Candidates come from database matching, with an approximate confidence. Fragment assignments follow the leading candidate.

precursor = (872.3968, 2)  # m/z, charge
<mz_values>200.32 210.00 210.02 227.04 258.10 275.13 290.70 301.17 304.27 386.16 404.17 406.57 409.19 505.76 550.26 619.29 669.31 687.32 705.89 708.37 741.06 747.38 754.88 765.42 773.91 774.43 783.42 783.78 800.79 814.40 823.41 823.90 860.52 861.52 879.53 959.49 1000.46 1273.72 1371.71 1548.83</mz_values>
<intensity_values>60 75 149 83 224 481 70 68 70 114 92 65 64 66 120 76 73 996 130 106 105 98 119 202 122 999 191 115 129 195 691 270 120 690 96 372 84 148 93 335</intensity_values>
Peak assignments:
- 959.49: y(8)
- 275.13: b(2) +HH
- 404.17: b(3) +E
- 747.38: y(6)-18
- 861.52: y(8)-98
- 1371.71: y(12)-98
- 754.88: y(13)-98^2
- 386.16: b(3)-18
- 687.32: b(6)-98
- 823.41: precursor-98^2
ID: HHESIT(ph)PPSR(+6)S(ph)PTK(+4)
Estimated confidence: very low, 25%
Close rivals: HHESIT(ph)PPSR(+6)SPT(ph)K(+4), very low, 25%; HHES(ph)ITPPSR(+6)S(ph)PTK(+4), very low, 10%; HHES(ph)ITPPSR(+6)SPT(ph)K(+4), very low, 10%
The fragments leave the site open.

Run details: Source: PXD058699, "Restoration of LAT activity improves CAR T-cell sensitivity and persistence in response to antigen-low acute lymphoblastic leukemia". Sample source (organism): Homo sapiens. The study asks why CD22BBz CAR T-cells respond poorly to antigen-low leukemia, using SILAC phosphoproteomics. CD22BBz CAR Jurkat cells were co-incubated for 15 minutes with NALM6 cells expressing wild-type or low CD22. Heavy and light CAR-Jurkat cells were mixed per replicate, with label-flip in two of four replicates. Digestion of the proteins employed trypsin. Instrument of acquisition: Q Exactive HF-X. Peaks come from MaxQuant's processed lists, in which most multiply charged fragments are given as 1+.